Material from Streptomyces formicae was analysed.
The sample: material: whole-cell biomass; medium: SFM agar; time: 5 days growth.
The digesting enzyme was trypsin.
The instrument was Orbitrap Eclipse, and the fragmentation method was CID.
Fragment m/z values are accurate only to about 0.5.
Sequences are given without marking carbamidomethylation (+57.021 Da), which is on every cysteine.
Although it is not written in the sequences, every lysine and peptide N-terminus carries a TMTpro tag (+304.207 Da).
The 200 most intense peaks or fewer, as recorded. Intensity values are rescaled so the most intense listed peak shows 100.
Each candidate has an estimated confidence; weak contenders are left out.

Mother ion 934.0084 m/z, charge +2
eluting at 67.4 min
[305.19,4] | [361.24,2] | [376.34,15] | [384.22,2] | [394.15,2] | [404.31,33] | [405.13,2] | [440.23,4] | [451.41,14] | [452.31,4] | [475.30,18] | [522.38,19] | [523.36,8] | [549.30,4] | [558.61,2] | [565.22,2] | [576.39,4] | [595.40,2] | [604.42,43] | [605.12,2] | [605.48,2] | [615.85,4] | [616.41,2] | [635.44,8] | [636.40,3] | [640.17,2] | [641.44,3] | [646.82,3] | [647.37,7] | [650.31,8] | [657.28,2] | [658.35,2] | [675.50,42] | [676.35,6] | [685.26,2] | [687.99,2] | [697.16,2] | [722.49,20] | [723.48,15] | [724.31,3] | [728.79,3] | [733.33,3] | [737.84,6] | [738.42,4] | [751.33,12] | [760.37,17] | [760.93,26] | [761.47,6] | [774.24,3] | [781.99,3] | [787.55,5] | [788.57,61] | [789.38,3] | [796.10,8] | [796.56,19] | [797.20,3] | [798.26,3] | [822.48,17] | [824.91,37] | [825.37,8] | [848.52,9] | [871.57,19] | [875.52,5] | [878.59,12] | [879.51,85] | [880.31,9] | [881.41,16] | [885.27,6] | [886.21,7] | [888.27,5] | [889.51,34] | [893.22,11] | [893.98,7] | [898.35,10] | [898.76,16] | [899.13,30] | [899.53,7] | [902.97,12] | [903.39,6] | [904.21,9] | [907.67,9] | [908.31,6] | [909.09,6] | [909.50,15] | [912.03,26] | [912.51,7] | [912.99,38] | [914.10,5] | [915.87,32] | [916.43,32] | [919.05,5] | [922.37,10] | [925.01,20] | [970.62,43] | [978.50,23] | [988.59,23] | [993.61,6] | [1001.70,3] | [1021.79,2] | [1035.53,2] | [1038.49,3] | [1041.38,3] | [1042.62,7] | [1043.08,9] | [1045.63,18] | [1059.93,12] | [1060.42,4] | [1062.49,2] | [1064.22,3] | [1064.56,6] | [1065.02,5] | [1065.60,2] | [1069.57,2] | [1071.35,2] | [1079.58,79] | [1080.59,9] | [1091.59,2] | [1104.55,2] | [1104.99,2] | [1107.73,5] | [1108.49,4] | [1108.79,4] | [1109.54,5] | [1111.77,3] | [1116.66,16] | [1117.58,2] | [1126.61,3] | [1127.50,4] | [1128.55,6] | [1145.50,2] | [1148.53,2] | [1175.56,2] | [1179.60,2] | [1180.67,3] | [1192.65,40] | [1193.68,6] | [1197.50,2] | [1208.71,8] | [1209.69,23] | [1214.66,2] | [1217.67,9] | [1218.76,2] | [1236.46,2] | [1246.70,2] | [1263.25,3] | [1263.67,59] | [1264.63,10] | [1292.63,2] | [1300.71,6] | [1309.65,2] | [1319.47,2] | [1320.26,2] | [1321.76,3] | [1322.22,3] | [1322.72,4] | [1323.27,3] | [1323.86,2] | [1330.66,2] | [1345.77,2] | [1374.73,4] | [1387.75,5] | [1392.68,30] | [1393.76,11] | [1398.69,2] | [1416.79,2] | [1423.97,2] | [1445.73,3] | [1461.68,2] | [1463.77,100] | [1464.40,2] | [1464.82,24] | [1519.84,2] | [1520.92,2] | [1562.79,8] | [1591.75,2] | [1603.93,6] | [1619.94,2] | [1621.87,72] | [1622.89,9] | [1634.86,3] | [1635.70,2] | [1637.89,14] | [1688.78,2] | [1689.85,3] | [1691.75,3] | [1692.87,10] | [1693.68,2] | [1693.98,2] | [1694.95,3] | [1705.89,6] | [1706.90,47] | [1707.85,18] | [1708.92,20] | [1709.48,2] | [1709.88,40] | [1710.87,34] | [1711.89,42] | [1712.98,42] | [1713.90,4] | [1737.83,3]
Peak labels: {"1463.77": "y15", "879.51": "y9", "1079.58": "y11", "1621.87": "b14", "788.57": "b5", "1263.67": "y13", "970.62": "b7-H2O", "604.42": "b3", "675.50": "b4", "1192.65": "y12", "889.51": "b6", "404.31": "b1", "1392.68": "y14", "978.50": "y10", "988.59": "b7", "925.01": "precursor-H2O(2+)", "871.57": "b6-H2O", "475.30": "b2", "1045.63": "b8", "822.48": "y8", "1116.66": "b9", "376.34": "a1", "751.33": "y7", "1393.76": "y14 M+1", "1264.63": "y13 M+1", "1692.87": "b15", "1080.59": "y11 M+1", "1622.89": "b14 M+1", "1217.67": "b10", "880.31": "y9 M+1", "650.31": "y6", "647.37": "a4", "1603.93": "b14-H2O", "1300.71": "b11-H2O", "1193.68": "y12 M+1", "676.35": "b4 M+1", "1387.75": "b12-H2O", "576.39": "a3", "549.30": "y5", "1374.73": "y14-H2O", "1445.73": "y15-H2O", "789.38": "b5 M+1", "1062.49": "y11-NH3", "1246.70": "y13-NH3", "405.13": "b1 M+1", "1218.76": "b10 M+1", "1693.68": "b15 M+1", "1117.58": "b9 M+1", "361.24": "y3"}
First choice: VAEAITVGATTSTDAR
Match probability: 99%
Chemical formula: C72[13C]7H136N20[15N]2O29
Calculated monoisotopic mass: 1866.0019 Da
Precursor error: +0.2 ppm
Share of listed intensity explained: 47%
Cleavages seen: 14 of 15
Protein: Alkaline serine exoprotease A (KY5_5185, A0A291QFG7)
Precursor neutral mass: 1866.002 Da
Order taken from the database: S12-T13